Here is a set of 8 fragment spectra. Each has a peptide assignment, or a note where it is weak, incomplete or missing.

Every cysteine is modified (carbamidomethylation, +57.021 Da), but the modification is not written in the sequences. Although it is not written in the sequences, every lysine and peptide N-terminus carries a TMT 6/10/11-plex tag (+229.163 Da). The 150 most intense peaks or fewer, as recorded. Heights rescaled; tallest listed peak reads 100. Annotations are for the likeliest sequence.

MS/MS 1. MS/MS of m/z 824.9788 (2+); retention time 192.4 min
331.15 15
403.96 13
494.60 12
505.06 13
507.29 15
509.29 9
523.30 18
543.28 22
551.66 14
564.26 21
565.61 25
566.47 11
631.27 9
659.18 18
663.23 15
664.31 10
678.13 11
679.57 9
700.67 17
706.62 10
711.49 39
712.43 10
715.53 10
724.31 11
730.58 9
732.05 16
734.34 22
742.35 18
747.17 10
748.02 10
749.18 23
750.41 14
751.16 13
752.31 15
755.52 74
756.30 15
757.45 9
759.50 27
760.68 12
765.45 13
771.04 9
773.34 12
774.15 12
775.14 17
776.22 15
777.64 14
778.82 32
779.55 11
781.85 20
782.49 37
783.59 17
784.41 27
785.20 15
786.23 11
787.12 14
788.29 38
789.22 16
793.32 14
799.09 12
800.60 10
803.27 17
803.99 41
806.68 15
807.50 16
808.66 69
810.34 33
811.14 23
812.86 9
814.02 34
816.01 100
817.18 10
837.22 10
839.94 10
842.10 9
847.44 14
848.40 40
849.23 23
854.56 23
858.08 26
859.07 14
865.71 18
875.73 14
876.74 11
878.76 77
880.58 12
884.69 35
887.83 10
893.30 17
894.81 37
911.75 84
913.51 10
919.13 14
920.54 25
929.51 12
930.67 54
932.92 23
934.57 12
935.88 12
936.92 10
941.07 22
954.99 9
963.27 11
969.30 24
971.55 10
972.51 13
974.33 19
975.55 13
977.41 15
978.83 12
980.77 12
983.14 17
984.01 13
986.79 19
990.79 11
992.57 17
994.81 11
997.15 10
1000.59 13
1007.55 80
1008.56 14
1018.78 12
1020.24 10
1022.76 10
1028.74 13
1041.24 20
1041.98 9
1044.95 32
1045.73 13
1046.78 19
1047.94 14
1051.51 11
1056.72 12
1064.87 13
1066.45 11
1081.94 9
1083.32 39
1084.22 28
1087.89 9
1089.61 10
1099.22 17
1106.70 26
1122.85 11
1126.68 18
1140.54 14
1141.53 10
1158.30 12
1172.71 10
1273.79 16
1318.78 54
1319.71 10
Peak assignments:
523.30  y(2) +FK
765.45  y(4) +IE
894.81  y(5) +E
1007.55  y(6) +L
1106.70  y(7) +V
1318.78  y(9) +PD
331.15  b(1) +T
543.28  b(3) +PD
755.52  b(5) +VL
884.69  b(6) +E
1126.68  b(8) +IE
1273.79  b(9) +F
816.01  parent-H2O^2
1008.56  y(6) 13C
1319.71  y(9) 13C
Top candidate: TPDVLEIEFK - confident
Monoisotopic mass: 1647.9489 Da
Bond coverage: 7 of 9

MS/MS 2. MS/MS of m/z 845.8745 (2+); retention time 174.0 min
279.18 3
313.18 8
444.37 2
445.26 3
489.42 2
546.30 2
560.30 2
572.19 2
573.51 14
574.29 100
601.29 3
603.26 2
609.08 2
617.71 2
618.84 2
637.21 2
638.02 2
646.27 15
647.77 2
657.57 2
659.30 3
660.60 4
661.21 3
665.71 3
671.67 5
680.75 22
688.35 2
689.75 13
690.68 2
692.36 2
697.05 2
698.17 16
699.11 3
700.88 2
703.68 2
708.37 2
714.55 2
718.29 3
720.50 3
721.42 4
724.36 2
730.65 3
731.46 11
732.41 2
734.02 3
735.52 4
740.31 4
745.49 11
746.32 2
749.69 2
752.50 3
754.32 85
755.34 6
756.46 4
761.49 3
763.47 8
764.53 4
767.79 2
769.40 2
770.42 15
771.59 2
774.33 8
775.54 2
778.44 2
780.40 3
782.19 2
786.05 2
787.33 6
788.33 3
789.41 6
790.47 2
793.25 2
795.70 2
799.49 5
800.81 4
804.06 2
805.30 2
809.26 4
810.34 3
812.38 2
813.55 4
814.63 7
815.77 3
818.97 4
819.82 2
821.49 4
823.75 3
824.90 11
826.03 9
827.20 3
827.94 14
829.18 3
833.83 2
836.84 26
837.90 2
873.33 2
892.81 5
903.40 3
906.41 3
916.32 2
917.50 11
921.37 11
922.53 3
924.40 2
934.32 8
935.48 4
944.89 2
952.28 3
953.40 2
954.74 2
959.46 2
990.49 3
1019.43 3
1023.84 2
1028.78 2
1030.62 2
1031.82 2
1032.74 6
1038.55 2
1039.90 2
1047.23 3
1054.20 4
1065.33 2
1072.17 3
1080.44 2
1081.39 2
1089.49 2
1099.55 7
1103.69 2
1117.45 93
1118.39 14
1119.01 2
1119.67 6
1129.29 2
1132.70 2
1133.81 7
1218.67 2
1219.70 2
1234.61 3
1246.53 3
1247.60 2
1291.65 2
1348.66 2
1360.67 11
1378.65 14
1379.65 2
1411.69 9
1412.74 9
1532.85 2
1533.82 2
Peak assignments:
313.18  y(2) +FF
572.19  y(5) +DGS
659.30  y(6) +S
774.33  y(7) +D
921.37  y(8) +M[+15.9949]
1117.45  y(10) +PV
1246.53  y(11) +E
445.26  b(2) +NT
574.29  b(3) +E
770.42  b(5) +PV
917.50  b(6) +M[+15.9949]
1119.67  b(8) +DS
1234.61  b(9) +D
1378.65  b(11) +GS
903.40  y(8)-H2O
1099.55  y(10)-H2O
752.50  b(5)-H2O
1360.67  b(11)-H2O
546.30  a(3)
836.84  parent-H2O^2
771.59  b(5) 13C
922.53  y(8) 13C
1118.39  y(10) 13C
1247.60  y(11) 13C
1379.65  b(11) 13C
Top candidate: NTEPVM[+15.9949]DSDGSFF - confident
Monoisotopic mass: 1689.7395 Da
Bond coverage: 8 of 12

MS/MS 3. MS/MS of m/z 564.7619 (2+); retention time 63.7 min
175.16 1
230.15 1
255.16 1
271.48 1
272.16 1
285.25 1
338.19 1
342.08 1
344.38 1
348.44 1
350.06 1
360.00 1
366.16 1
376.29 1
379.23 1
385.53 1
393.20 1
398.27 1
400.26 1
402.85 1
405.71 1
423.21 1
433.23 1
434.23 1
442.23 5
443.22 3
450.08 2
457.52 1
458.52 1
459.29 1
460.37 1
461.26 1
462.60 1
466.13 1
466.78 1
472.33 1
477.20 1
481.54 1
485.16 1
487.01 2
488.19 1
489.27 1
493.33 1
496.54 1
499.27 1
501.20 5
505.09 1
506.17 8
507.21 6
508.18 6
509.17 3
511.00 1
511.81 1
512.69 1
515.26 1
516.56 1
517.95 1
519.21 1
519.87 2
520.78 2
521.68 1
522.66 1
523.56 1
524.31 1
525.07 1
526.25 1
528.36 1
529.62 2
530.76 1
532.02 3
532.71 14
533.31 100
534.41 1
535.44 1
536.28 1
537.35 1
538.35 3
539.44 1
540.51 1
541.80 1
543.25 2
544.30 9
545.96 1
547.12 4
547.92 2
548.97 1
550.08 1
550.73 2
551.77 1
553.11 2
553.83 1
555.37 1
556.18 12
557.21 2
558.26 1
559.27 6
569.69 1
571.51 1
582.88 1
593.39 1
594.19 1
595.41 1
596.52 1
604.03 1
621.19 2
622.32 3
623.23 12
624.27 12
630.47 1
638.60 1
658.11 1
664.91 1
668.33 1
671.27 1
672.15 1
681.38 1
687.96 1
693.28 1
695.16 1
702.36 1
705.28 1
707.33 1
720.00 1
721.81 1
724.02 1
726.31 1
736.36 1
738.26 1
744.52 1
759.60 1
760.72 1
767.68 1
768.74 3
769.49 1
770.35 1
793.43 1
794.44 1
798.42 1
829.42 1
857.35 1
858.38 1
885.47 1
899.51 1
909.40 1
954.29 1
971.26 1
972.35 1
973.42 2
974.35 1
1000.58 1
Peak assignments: -
Top candidate: not identified

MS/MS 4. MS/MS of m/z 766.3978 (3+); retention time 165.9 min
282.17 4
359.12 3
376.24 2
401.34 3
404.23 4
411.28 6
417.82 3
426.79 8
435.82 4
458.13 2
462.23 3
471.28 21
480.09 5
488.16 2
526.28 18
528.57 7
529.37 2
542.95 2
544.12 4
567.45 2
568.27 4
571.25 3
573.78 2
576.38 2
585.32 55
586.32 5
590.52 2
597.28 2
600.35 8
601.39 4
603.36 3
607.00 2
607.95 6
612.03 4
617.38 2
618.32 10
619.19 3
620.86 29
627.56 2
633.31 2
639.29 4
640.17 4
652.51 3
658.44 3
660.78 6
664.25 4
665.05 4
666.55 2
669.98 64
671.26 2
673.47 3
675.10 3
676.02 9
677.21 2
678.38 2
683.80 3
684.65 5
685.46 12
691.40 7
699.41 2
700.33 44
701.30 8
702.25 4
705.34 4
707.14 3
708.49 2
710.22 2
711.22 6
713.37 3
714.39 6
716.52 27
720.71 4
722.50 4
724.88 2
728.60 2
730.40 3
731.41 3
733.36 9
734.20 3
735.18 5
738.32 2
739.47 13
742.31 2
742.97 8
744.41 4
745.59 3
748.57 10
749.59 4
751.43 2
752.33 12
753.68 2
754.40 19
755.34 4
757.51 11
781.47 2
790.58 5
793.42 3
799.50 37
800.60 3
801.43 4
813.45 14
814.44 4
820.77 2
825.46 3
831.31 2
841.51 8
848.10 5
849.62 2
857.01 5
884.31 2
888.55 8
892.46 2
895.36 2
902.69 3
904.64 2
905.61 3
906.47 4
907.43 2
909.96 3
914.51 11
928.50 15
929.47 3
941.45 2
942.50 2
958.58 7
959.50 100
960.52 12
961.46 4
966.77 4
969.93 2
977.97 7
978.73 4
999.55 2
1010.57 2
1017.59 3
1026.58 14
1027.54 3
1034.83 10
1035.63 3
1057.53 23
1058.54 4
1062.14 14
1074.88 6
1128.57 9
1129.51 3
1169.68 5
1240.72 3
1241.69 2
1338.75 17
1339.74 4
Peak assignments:
585.32  y(5)
700.33  y(6) +D
813.45  y(7) +I
928.50  y(8) +D
1057.53  y(9) +E
1128.57  y(10) +A
1338.75  y(12) +PL
669.98  y(12)^2
404.23  b(2) +SS
600.35  b(4) +PV
714.39  b(5) +N
801.43  b(6) +S
888.55  b(7) +S
959.50  b(8) +A
1169.68  b(10) +PL
1240.72  b(11) +A
620.86  b(11)^2
685.46  b(12)^2 +E
799.50  b(14)^2 +DI
1026.58  b(18)^2
1062.14  b(19)^2 +A
471.28  y(4)-NH3
941.45  b(8)-H2O
376.24  a(2)
586.32  y(5) 13C
601.39  b(4) 13C
701.30  y(6) 13C
814.44  y(7) 13C
929.47  y(8) 13C
960.52  b(8) 13C
1058.54  y(9) 13C
1129.51  y(10) 13C
1339.74  y(12) 13C
Top candidate: SSPVNSSAPLAEDIDPELAR - confident
Monoisotopic mass: 2296.1750 Da
Bond coverage: 14 of 19

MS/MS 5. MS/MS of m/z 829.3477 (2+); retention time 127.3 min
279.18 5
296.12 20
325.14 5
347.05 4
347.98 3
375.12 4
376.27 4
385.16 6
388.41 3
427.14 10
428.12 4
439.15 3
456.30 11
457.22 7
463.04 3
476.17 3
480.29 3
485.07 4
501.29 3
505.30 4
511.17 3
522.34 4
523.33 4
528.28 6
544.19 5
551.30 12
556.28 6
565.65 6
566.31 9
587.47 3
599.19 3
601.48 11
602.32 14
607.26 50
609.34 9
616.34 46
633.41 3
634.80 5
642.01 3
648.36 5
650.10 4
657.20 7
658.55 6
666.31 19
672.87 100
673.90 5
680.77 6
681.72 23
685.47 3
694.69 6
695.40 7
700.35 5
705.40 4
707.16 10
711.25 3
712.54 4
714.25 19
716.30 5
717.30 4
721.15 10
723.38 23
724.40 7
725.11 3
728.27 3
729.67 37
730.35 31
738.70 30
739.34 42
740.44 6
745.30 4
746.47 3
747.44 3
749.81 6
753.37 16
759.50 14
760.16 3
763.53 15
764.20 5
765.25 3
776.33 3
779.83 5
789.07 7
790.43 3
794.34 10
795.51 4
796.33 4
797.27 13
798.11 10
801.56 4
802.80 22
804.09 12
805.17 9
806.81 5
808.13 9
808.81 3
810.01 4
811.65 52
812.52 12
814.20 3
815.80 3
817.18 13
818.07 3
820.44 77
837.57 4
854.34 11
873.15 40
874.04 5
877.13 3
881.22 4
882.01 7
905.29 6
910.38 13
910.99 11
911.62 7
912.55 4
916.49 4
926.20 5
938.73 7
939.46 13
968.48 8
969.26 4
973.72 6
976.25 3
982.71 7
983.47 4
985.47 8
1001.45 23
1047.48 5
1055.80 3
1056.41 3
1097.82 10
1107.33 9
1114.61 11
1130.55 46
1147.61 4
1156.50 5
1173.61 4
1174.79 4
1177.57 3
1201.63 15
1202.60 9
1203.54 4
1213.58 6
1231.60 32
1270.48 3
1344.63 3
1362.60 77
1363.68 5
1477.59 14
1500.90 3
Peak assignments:
296.12  y(2) +NY
427.14  y(3) +M
528.28  y(4) +T
657.20  y(5) +E
905.29  y(7) +TM[+15.9949]
1107.33  y(9) +DS
1270.48  y(10) +Y
551.30  b(3) +SAY
666.31  b(4) +D
753.37  b(5) +S
854.34  b(6) +T
1001.45  b(7) +M[+15.9949]
1130.55  b(8) +E
1231.60  b(9) +T
1362.60  b(10) +M
511.17  y(4)-NH3
648.36  b(4)-H2O
1213.58  b(9)-H2O
1344.63  b(10)-H2O
523.33  a(3)
820.44  parent-H2O^2
428.12  y(3) 13C
1363.68  b(10) 13C
Top candidate: SAYDSTM[+15.9949]ETMNY - confident
Monoisotopic mass: 1656.6850 Da
Bond coverage: 9 of 11

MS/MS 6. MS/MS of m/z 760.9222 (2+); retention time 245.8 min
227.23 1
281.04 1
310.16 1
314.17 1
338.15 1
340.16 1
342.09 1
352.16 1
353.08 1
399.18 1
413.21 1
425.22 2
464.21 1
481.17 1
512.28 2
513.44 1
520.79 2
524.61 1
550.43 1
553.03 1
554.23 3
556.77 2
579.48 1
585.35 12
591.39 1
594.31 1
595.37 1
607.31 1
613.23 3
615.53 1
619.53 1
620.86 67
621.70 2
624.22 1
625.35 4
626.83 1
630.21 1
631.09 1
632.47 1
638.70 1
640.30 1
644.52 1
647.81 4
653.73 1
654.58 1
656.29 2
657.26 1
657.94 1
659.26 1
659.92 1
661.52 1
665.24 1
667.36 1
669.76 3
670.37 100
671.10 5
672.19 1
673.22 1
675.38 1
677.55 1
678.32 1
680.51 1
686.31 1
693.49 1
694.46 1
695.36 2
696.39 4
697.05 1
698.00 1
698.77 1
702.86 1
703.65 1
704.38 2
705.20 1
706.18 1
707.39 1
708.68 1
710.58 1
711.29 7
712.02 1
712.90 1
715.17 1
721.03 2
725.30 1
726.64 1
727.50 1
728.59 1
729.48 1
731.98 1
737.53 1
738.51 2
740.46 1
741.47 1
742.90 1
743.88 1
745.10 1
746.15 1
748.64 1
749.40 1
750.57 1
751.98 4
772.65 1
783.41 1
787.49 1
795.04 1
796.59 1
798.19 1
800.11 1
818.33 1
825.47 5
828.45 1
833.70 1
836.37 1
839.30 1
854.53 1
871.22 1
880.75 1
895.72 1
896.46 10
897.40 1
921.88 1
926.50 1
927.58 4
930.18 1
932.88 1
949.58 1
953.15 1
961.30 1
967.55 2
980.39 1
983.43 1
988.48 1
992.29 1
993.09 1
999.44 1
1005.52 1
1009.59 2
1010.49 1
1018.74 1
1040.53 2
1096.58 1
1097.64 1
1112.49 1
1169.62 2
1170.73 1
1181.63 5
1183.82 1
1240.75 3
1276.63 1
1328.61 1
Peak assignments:
927.58  b(6)
1040.53  b(7) +I
1169.62  b(8) +E
585.35  b(8)^2
1240.75  b(9) +A
751.98  parent-H2O^2
1170.73  b(8) 13C
Top candidate: QLEDLVIEAVY - fairly confident
Monoisotopic mass: 1519.8337 Da
Bond coverage: 4 of 10

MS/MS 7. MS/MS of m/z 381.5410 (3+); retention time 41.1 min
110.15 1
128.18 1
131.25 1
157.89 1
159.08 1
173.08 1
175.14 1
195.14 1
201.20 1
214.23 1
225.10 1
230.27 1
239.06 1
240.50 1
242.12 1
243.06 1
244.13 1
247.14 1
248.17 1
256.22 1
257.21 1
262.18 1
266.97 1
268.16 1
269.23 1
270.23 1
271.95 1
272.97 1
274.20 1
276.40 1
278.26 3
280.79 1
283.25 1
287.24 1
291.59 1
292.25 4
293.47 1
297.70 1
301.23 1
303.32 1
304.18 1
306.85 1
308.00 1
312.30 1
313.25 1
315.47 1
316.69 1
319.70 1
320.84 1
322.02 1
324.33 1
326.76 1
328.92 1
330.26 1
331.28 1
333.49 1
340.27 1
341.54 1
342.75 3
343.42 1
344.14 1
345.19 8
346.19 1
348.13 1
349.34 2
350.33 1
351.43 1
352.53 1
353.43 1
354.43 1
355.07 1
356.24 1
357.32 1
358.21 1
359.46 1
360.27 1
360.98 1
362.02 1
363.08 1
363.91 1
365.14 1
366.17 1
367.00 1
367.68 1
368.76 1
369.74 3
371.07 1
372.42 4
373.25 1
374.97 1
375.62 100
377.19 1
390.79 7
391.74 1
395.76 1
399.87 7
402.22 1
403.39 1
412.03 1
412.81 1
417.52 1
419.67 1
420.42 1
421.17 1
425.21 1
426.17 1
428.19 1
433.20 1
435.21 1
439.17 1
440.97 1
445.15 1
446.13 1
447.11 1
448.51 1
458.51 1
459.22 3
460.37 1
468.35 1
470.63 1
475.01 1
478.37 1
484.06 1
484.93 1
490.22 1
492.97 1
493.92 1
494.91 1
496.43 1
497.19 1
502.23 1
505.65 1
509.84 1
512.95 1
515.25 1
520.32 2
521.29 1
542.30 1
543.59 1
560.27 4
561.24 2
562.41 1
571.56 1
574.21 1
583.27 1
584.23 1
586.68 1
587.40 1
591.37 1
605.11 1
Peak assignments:
459.22  y(4)
560.27  y(5) +T
399.87  y(7)^2 +TH
345.19  b(1) +N[+0.9840]
292.25  b(3)^2 +TH
342.75  b(4)^2 +T
390.79  y(7)-H2O^2
375.62  parent-H2O^3
460.37  y(4) 13C
561.24  y(5) 13C
Top candidate: N[+0.9840]THTGQVR - fairly confident
Monoisotopic mass: 1141.6043 Da
Bond coverage: 3 of 7

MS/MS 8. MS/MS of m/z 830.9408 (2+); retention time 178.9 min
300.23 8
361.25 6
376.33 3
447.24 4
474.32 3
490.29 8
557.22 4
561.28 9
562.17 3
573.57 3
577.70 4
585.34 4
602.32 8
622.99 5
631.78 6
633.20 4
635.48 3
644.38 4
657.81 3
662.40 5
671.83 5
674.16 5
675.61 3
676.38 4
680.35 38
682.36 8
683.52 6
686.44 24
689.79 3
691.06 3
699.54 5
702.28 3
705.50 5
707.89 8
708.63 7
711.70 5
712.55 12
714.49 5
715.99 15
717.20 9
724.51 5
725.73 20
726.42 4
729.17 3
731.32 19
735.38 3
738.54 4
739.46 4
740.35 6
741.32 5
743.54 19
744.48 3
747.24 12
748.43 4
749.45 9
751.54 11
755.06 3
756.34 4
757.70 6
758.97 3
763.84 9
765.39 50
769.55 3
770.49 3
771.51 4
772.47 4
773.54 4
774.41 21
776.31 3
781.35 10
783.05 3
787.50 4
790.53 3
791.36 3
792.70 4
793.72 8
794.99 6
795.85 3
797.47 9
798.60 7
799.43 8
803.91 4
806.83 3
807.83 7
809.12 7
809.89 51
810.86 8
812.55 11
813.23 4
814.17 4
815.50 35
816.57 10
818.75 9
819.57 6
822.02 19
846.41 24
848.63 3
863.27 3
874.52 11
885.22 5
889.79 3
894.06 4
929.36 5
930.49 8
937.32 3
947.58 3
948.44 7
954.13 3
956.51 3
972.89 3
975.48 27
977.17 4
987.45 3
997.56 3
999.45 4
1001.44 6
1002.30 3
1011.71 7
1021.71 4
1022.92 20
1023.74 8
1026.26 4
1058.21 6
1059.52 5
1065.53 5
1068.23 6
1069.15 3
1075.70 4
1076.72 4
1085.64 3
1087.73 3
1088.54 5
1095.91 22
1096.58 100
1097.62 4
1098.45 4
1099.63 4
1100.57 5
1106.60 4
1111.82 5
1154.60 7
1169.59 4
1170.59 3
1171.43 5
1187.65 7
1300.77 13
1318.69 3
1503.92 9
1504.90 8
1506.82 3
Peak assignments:
686.44  y(6)
815.50  y(7) +E
930.49  y(8) +D
1059.52  y(9) +E
1187.65  y(10) +Q
1300.77  y(11) +L
361.25  b(1) +M
474.32  b(2) +L
602.32  b(3) +Q
731.32  b(4) +E
846.41  b(5) +D
975.48  b(6) +E
1088.54  b(7) +L
680.35  b(9)^2 +RD
715.99  b(10)^2 +A
765.39  b(11)^2 +V
797.47  y(7)-H2O
1169.59  y(10)-H2O
585.34  b(3)-NH3
822.02  parent-H2O^2
816.57  y(7) 13C
Top candidate: MLQEDELRDAVL - confident
Monoisotopic mass: 1659.8705 Da
Bond coverage: 10 of 11

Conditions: The analysed material came from Rattus norvegicus. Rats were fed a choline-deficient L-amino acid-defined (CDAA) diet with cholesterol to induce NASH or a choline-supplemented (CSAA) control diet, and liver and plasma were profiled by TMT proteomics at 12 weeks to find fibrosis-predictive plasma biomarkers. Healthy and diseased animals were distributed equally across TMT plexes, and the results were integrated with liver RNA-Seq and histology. The digesting enzyme was trypsin. The instrument was Orbitrap Fusion Lumos, and the fragmentation method was CID. MS2 resolution: low (0.5 m/z tolerance).